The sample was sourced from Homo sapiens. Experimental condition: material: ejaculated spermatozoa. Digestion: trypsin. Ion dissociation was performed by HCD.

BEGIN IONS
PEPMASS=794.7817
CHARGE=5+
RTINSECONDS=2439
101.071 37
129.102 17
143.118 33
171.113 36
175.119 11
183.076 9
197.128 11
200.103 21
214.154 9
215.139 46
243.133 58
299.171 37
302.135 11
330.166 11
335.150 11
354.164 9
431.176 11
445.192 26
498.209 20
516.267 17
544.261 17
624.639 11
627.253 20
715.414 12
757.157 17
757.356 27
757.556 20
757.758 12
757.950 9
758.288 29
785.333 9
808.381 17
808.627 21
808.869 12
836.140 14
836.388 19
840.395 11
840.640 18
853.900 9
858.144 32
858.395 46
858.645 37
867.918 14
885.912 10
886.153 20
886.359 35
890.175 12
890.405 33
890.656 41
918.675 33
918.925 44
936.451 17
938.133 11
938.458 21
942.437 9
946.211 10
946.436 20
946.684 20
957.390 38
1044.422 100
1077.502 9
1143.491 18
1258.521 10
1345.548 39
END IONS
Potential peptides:
1. VAQLEAQC[Carbamidomethyl]QEPC[Carbamidomethyl]KDTVQIHDITGKDC[Carbamidomethyl]QDIAN[Deamidated]KGAK [very weak]
2. VAQLEAQC[Carbamidomethyl]QEPC[Carbamidomethyl]KDTVQIHDITGKDC[Carbamidomethyl]Q[Deamidated]DIANKGAK [very weak]
The peaks do not settle the modification site.
Observed mass: 3968.872 Da
Assignments (best match): b3 (299.17), Q immonium (101.07), b2 (171.11), a2 (143.12), y25+++ (938.46), y1-H2O (129.10), y17++ (936.45), y10-H2O++ (544.26), y16++ (867.92), y17+++ (624.64), y28+++ (1077.50)